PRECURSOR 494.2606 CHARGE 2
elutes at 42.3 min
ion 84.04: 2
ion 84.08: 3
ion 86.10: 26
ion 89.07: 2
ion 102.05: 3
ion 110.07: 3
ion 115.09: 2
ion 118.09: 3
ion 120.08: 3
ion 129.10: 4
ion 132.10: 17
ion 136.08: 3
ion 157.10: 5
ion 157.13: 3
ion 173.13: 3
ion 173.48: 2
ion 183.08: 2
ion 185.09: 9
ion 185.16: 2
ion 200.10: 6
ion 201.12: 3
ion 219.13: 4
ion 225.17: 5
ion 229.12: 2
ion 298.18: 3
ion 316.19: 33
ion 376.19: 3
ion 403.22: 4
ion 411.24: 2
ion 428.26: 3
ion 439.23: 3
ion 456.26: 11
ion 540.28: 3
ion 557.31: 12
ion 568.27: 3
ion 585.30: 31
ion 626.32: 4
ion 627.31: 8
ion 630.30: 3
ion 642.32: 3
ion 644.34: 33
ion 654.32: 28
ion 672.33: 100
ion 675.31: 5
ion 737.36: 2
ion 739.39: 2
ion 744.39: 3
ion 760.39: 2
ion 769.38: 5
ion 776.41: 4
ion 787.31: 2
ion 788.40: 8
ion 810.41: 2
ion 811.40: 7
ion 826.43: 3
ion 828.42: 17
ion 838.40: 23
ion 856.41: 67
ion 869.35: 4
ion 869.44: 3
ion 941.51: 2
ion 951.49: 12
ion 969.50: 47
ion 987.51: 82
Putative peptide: RLGEESPSL (confidence 99%)
Modified residues: none | Monoisotopic mass: 986.5033 Da | Precursor mass error: +3.4 ppm | Bonds covered: 5 of 8 | Residues the ladder does not order: R1-E4
Peaks accounted for:
b6 672.33
p 987.51
b8 856.41
y3 316.19
a6 644.34
b5 585.30
b6-H2O 654.32
Imm-L/I 86.10
b8-H2O 838.40
y1 132.10
a8 828.42
a5 557.31
b4 456.26
internal SP 185.09
internal SP-CO 157.10
b7 769.38
y2 219.13
y4 403.22
y3-H2O 298.18
b4-NH3 439.23
b7-H2O^2+ 376.19
a4 428.26
Imm-E 102.05
y2-H2O 201.12
b5-NH3 568.27
Imm-E-H2O 84.04

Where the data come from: The sample analysed here came from Homo sapiens. Sample details: run type: fraction series; strain: SK-N-MC expressing HLA-A*02:01; material: cells; health: Ewing sarcoma; treatment: untreated; extract: HLA class I peptides (bb7.2 immunoprecipitation); fraction: 5. No protease digestion was performed before the peptides were measured. Instrument for these spectra: Orbitrap Fusion.